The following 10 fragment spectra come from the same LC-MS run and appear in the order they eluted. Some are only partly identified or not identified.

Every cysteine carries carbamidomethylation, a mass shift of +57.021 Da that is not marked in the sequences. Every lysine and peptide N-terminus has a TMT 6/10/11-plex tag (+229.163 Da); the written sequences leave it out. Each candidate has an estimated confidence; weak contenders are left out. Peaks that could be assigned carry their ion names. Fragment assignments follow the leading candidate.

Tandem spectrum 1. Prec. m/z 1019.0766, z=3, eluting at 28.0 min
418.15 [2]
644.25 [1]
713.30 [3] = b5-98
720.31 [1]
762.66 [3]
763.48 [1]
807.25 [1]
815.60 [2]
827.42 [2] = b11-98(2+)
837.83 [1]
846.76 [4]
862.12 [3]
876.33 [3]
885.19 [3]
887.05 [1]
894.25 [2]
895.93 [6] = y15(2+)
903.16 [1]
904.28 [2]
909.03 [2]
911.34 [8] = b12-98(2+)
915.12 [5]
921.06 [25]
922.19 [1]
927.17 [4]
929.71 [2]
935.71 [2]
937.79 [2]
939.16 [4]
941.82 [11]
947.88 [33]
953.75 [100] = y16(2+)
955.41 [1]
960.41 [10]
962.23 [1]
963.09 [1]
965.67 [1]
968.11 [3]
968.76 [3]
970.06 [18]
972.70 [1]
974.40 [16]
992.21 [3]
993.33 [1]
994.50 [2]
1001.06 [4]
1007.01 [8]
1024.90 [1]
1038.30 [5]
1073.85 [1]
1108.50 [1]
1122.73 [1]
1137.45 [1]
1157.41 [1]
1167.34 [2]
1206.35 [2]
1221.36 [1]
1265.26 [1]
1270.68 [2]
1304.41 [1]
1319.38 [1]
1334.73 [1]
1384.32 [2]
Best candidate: STPES[+79.9663]GDS[+79.9663]DKES[+79.9663]VGSSSTSNEGGR
Estimated confidence: 65%
Other possibilities: ST[+79.9663]PESGDS[+79.9663]DKES[+79.9663]VGSSSTSNEGGR, 15%; S[+79.9663]TPESGDS[+79.9663]DKES[+79.9663]VGSSSTSNEGGR, 5%
The fragments leave the site open.

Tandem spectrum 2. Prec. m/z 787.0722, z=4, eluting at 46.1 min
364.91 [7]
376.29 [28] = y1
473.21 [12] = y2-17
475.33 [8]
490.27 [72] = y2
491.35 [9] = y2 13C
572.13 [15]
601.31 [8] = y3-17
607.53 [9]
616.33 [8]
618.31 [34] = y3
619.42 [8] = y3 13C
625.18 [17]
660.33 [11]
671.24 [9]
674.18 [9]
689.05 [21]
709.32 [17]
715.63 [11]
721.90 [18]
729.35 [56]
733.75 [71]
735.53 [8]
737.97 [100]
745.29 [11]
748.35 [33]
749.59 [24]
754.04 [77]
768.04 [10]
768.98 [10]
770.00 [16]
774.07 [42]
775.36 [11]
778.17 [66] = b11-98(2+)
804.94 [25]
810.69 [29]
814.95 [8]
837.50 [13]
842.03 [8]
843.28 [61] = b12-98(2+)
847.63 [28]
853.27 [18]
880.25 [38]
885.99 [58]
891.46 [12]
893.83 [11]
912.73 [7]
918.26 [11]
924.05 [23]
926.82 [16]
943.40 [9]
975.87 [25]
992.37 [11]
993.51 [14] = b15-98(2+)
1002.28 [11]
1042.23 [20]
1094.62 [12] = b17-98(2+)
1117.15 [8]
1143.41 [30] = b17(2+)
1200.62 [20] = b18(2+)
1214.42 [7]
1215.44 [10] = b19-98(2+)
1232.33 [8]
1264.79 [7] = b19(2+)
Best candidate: AES[+79.9663]IS[+79.9663]S[+79.9663]DEEVHESVDSDNQQNK
Estimated confidence: 45%
Other possibilities: AES[+79.9663]ISS[+79.9663]DEEVHES[+79.9663]VDSDNQQNK, 10%; AES[+79.9663]IS[+79.9663]SDEEVHES[+79.9663]VDSDNQQNK, 10%; AESIS[+79.9663]S[+79.9663]DEEVHES[+79.9663]VDSDNQQNK, 10%
The fragments leave the site open.

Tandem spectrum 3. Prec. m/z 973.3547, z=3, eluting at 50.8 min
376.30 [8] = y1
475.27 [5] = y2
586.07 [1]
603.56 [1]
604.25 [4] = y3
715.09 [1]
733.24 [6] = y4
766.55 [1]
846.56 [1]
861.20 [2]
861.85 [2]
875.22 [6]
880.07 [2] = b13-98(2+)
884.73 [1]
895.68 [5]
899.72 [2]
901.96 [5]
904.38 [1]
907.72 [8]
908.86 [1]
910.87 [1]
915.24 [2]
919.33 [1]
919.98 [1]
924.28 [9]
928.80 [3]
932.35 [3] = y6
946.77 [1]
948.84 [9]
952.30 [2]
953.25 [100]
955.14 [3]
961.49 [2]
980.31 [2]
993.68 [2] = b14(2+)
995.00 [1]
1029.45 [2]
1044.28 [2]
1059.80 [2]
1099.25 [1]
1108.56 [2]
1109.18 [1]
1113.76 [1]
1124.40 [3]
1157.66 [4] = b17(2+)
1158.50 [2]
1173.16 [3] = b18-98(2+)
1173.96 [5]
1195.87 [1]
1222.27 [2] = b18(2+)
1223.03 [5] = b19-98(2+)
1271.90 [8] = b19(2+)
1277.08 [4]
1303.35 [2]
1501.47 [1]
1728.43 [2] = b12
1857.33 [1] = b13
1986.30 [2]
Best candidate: AES[+79.9663]S[+79.9663]DS[+79.9663]GAES[+79.9663]EEEEAQEEVK
Estimated confidence: 85%

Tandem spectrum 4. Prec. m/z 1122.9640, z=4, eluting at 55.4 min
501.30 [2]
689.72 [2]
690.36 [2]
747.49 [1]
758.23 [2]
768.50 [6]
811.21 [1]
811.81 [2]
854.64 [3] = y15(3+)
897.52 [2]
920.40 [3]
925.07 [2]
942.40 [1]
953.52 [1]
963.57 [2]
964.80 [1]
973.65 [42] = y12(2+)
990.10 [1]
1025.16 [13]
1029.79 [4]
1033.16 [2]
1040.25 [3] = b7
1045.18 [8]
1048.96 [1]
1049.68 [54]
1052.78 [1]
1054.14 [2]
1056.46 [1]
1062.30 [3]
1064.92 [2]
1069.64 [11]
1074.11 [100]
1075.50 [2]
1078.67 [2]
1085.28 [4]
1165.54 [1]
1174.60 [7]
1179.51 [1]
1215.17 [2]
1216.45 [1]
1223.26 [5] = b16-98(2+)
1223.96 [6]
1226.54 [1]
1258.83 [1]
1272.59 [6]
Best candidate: GVDEQS[+79.9663]DS[+79.9663]S[+79.9663]EES[+79.9663]EEEKPPEEDKEEEEEK
Estimated confidence: 80%

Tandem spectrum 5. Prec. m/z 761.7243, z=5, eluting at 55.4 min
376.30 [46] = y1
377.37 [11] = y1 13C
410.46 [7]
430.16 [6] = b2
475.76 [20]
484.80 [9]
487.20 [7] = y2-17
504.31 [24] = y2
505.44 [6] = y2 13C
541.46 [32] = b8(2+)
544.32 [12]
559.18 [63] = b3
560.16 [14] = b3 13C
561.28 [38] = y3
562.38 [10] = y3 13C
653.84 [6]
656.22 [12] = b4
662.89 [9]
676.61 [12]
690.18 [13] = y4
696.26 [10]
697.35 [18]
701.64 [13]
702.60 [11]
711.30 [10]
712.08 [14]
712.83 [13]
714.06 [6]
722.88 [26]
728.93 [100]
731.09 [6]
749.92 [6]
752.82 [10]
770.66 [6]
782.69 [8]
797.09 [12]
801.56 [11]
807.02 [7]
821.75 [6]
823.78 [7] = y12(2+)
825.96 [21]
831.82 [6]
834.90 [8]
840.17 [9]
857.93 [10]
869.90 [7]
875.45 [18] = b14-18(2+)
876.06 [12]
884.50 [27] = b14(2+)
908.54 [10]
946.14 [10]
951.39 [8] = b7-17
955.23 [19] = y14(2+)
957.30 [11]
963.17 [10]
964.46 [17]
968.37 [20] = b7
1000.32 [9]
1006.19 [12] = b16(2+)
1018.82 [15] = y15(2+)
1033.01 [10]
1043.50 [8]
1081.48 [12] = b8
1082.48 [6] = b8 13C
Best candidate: AEEPPSQLDQDTQVQDM[+15.9949]DEGS[+79.9663]DDEEEGQK with an M+1 precursor
Estimated confidence: 95%

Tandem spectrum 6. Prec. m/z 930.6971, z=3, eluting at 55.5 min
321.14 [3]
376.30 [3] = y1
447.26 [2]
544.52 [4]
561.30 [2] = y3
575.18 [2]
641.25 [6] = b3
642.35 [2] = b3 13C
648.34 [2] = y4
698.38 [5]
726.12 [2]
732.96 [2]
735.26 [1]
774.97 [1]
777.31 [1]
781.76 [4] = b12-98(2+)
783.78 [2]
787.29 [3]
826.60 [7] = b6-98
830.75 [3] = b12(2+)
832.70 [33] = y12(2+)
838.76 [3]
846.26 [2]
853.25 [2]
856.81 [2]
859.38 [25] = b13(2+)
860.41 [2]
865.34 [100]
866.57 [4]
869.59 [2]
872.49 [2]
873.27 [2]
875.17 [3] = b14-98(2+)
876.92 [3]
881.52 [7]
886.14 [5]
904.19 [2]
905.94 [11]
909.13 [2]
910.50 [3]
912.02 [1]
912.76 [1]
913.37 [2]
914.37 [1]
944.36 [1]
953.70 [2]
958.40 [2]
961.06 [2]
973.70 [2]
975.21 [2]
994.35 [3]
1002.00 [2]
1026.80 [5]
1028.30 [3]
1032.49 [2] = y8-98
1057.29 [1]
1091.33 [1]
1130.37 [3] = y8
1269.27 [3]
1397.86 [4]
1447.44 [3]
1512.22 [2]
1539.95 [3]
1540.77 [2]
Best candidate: S[+79.9663]DELLGSDDS[+79.9663]HDGES[+79.9663]ESNAK
Estimated confidence: 60%
Other possibilities: SDELLGS[+79.9663]DDS[+79.9663]HDGES[+79.9663]ESNAK, 30%
The fragments leave the site open.

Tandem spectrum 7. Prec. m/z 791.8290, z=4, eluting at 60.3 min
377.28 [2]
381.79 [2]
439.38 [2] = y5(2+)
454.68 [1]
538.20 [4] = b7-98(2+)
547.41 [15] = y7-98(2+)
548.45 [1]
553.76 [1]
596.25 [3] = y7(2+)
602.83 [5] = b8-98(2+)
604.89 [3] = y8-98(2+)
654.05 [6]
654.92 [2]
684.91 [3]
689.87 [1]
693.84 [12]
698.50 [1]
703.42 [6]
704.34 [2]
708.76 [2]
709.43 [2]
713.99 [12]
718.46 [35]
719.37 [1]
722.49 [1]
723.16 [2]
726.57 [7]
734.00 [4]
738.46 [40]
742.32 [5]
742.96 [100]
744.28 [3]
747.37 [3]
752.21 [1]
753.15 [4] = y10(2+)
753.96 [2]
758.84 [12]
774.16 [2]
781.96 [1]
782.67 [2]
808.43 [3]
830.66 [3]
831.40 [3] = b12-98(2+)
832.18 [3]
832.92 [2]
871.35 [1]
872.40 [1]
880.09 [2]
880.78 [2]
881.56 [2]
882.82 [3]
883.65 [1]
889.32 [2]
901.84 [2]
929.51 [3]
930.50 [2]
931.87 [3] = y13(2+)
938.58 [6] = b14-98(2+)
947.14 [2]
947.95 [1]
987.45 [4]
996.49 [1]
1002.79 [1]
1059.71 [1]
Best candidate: QTRS[+79.9663]S[+79.9663]GS[+79.9663]ETEQVVDFS[+79.9663]DRETK
Estimated confidence: 40%
Other possibilities: QT[+79.9663]RSS[+79.9663]GS[+79.9663]ETEQVVDFS[+79.9663]DRETK, 20%; QT[+79.9663]RS[+79.9663]SGS[+79.9663]ETEQVVDFS[+79.9663]DRETK, 15%; QTRS[+79.9663]S[+79.9663]GS[+79.9663]ETEQVVDFSDRET[+79.9663]K, 5%
The fragments leave the site open.

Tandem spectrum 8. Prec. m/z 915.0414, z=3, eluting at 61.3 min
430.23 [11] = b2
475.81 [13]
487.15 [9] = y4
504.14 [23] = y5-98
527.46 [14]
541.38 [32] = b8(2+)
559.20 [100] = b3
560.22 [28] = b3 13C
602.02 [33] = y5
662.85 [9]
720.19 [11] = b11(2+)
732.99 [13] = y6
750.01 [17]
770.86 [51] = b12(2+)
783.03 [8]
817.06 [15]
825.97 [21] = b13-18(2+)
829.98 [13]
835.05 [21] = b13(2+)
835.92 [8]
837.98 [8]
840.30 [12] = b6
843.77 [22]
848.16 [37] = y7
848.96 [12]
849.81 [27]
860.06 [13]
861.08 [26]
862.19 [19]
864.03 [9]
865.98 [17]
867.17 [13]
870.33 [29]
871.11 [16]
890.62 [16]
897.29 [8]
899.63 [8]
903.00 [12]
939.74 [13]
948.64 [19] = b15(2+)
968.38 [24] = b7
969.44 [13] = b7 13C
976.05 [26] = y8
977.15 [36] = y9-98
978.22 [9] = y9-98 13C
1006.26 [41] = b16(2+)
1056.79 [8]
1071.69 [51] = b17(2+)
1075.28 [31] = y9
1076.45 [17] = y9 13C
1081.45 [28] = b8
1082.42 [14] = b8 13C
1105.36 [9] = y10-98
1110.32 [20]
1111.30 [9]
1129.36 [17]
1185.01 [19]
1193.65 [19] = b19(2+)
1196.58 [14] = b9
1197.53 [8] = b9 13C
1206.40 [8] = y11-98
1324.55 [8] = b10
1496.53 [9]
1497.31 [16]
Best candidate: AEEPPSQLDQDTQVQDMDEGS[+79.9663]D
Estimated confidence: 99%

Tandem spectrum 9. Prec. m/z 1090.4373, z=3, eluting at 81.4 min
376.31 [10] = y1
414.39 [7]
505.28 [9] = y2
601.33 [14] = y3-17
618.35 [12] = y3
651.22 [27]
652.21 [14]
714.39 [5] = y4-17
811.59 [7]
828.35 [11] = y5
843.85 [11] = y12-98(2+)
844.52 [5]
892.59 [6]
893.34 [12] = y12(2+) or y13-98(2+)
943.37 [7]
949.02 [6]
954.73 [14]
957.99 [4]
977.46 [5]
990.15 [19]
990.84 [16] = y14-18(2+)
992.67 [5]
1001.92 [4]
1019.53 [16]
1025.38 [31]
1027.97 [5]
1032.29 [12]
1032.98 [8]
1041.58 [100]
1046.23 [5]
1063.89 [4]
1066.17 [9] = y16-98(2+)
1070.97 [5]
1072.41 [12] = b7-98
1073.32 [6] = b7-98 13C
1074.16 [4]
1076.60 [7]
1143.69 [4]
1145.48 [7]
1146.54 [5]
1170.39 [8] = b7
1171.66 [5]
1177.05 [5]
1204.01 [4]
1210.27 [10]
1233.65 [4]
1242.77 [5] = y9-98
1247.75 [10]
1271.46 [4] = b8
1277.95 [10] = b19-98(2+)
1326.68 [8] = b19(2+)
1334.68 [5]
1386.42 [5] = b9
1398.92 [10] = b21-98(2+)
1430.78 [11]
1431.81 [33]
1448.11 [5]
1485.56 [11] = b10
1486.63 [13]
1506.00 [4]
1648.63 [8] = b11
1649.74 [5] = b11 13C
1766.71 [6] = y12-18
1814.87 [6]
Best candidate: QEET[+79.9663]DEETDVYS[+79.9663]NS[+79.9663]DDDPILEK
Estimated confidence: 70%
Other possibilities: QEET[+79.9663]DEETDVY[+79.9663]SNS[+79.9663]DDDPILEK, 10%; QEET[+79.9663]DEETDVY[+79.9663]S[+79.9663]NSDDDPILEK, 10%
The fragments leave the site open.

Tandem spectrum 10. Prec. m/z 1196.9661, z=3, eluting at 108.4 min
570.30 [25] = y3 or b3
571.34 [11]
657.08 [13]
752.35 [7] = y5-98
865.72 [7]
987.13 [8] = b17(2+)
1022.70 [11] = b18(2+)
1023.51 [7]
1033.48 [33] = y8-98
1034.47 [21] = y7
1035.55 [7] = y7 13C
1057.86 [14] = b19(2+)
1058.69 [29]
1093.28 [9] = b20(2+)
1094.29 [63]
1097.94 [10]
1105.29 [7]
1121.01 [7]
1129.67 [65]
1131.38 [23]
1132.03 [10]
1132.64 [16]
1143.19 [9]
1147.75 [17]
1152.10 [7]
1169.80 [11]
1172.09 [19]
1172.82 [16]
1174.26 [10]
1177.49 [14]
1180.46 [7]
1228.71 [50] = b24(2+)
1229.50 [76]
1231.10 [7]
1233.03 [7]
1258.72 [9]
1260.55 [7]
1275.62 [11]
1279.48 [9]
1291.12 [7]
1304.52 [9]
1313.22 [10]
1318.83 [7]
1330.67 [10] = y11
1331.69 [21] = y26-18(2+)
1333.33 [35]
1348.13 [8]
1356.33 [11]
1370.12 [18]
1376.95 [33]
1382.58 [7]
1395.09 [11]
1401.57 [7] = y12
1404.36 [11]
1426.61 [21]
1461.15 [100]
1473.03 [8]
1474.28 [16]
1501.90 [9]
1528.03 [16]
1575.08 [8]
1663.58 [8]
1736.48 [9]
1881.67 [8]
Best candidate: RPSYSSSLFGYSPAAATAAAAAGAPALLS[+79.9663]PPK with an M+2 precursor
Estimated confidence: 90%

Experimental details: The material is from Homo sapiens. Nuclear/cytosolic fractionation; LysC/trypsin digestion, TMT labelling and pooling, Fe-NTA phosphopeptide enrichment, high-pH reversed-phase fractionation (6 fractions); nanoLC on Accucore150 C18, Orbitrap Fusion Lumos, SPS-MS3 TMT. Sample details: strain: HEK293T; material: cells; extract: phosphopeptide enrichment (Fe-NTA); fraction: 1. The peptides result from digestion with trypsin. Mass spectrometer: Orbitrap Fusion Lumos. Fragmentation method: CID. Expect fragment mass errors of up to 0.5 m/z.